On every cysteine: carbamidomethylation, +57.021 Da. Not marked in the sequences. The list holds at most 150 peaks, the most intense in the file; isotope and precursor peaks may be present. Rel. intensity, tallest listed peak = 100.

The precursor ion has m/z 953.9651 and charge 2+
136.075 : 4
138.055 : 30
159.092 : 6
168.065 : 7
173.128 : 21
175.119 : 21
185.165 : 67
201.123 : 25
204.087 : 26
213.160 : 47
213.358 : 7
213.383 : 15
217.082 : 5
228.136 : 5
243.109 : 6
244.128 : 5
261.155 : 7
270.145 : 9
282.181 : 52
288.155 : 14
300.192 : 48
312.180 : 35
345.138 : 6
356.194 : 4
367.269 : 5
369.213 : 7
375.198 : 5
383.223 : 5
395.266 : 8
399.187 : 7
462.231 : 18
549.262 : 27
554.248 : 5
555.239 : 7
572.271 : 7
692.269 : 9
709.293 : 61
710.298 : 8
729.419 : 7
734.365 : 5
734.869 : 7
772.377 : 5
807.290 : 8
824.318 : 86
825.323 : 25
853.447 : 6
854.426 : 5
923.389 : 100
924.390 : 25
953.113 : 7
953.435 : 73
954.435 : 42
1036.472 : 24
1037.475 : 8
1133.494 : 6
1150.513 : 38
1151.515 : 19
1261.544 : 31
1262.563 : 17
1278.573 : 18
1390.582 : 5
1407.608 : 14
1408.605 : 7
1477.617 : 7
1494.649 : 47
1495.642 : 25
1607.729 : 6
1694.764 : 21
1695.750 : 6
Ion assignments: 173.128 = internal-SL-CO, 185.165 = a_2, 201.123 = internal-SL, 213.160 = b_2, 217.082 = internal-SE, 228.136 = internal-NI, 243.109 = internal-QN, 244.128 = y_2-NH3, 261.155 = y_2, 270.145 = internal-SLS-H2O, 282.181 = b_3-H2O, 288.155 = internal-SLS, 300.192 = b_3, 345.138 = internal-SEQ, 356.194 = internal-QNI, 375.198 = y_3, 395.266 = b_4-H2O, 462.231 = y_4, 549.262 = y_5, 692.269 = y_6-NH3, 709.293 = y_6, 710.298 = y_6 13C, 807.290 = y_7-NH3, 824.318 = y_7, 825.323 = y_7 13C, 853.447 = b_8-H2O, 854.426 = b_8-NH3, 923.389 = y_8, 924.390 = y_8 13C, 1036.472 = y_9, 1037.475 = y_9 13C, 1133.494 = y_10-NH3, 1150.513 = y_10, 1151.515 = y_10 13C, 1261.544 = y_11-NH3, 1278.573 = y_11, 1390.582 = y_12-NH3, 1407.608 = y_12, 1408.605 = y_12 13C, 1477.617 = y_13-NH3, 1494.649 = y_13, 1495.642 = y_13 13C, 1607.729 = y_14, 1694.764 = y_15
Suggested sequence: LVSLSEQNIVDCSSNNK - near certain, 99%
PTMs: only the fixed ones; Monoisotopic mass: 1905.9102 Da; Mass error: +2.9 ppm; Explained intensity: 73%; Backbone bonds with an ion: 14 of 16; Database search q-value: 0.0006; Order taken from the database: L1-V2, N16-K17

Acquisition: The sample comes from Dreissena polymorpha. Digestion of the proteins employed trypsin. Acquisition was done on Q Exactive HF.